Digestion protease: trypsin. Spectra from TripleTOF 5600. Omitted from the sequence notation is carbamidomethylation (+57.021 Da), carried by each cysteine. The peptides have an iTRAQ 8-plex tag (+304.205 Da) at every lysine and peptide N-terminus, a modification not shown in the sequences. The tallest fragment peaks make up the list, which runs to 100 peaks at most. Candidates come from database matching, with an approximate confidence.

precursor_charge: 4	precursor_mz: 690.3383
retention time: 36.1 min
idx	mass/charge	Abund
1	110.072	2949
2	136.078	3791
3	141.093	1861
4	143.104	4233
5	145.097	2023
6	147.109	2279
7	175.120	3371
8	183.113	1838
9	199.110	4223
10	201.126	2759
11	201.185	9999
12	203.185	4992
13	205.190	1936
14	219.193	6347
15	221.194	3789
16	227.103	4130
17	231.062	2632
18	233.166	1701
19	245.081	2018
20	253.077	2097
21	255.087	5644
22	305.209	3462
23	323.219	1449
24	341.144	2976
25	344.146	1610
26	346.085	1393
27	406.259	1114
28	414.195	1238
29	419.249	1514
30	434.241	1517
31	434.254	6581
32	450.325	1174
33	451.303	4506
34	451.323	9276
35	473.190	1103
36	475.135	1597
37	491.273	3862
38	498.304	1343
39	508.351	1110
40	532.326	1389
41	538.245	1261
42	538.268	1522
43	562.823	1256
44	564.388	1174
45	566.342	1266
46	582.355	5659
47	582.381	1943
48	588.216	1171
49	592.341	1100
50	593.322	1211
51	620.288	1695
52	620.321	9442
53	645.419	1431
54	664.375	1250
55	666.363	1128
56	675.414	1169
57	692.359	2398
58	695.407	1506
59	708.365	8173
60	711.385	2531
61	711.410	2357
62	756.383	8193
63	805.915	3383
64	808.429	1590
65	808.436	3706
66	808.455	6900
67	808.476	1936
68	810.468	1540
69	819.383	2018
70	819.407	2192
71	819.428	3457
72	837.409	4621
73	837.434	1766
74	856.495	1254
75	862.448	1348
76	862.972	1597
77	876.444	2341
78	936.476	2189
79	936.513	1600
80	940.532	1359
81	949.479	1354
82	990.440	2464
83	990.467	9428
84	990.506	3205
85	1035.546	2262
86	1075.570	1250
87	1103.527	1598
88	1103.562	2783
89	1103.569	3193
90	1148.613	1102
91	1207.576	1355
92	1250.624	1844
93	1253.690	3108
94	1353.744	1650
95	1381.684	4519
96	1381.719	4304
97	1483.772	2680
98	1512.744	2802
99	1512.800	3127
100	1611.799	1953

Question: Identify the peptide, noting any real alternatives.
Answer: EGEAQGNLFLDDDELPEMK [confident, 99%]

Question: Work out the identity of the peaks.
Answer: 451.323 y1+, 582.355 y2+, 711.410 y3+, 808.455 y4+, 434.254 b1+, 491.273 b2+, 620.321 b3+, 819.407 b5+, 876.444 b6+, 990.467 b7+, 1103.562 b8+, 1250.624 b9+, 406.259 a1+, 1075.570 a8+, 344.146 internal-LDD, 346.085 internal-DDD, 473.190 internal-DDEL

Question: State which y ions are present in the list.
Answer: y1, y2, y3 and y4.

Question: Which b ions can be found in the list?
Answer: b1, b2, b3, b5, b6, b7, b8 and b9.